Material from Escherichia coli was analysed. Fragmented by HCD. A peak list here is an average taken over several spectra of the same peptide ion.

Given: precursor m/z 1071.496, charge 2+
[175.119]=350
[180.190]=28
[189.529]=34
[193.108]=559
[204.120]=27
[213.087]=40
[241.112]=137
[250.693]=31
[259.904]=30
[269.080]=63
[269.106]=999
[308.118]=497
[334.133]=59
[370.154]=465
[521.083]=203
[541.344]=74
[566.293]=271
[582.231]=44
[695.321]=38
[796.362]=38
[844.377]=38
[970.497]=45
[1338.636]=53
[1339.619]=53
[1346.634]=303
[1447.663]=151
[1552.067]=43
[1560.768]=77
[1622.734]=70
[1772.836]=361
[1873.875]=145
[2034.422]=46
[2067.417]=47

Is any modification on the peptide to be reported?
Modifications to report: none.

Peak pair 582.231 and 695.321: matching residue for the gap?
They sit 113.090 apart, and that matches leucine or isoleucine (L/I) (residue mass 113.084).

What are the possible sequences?
HMTPDITPYIEYDYLDR
Assignment confidence: firm, 99%

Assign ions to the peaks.
269.106 -> b2, 370.154 -> b3, 1772.836 -> y14, 175.119 -> y1, 1346.634 -> y10, 566.293 -> y4, 1447.663 -> y11, 1873.875 -> y15, 241.112 -> a2, 1560.768 -> y12, 582.231 -> b5, 213.087 -> internal-PD, 796.362 -> b7, 844.377 -> y6, 695.321 -> b6

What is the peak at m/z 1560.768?
The peak at m/z 1560.768 is assigned to y12, which represents the last 12 residues (ITPYIEYDYLDR), charge 1+.

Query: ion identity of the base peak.
Peak at m/z 269.106, assigned b2: the first 2 residues (HM), charge 1+.

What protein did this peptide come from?
N-acetylneuraminic acid outer membrane channel protein NanC (nanC, P69856), residues 199 to 215.

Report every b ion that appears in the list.
b2, b3, b5, b6 and b7.